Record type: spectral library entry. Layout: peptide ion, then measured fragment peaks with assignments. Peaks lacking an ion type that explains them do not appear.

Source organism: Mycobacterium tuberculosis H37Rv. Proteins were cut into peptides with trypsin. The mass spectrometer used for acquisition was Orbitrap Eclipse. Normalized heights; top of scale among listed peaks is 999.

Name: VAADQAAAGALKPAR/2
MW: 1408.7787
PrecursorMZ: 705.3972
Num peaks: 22
143.118 162 a2
171.113 285 b2
175.119 217 y1
242.149 147 b3
315.131 144 int(ADQ)
343.210 669 y3
357.178 136 b4
471.310 205 y4
518.806 143 y11-NH3++
527.315 214 y11++
584.385 220 y5
584.833 238 y12++
620.347 276 y13++
655.425 159 y6
655.864 271 y14++
712.450 776 y7
783.486 833 y8
854.523 999 y9
925.561 642 y10
1053.609 247 y11
1168.648 173 y12
1239.678 174 y13
Match probability: 99%

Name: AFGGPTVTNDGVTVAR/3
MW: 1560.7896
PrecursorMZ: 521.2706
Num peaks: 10
120.081 321 F immonium
175.119 305 y1
191.118 360 a2
246.157 173 y2
345.225 166 y3
446.273 999 y4
513.247 157 b6-H2O
602.363 406 y6
831.435 179 y8
932.479 187 y9
Match probability: 99%

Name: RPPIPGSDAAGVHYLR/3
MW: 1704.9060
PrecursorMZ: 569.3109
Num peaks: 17
110.071 295 H immonium
136.076 374 Y immonium
155.081 169 int(PG)
175.119 576 y1
288.205 170 y2
294.667 279 y4++
357.141 433 int(PGSD)
372.709 192 y6++
446.240 168 b9++
451.267 455 y3
464.300 826 b4
588.328 907 y4
744.415 540 y6
815.454 409 y7
820.432 999 b8
891.469 306 b9
1019.527 293 b11
Match probability: 99%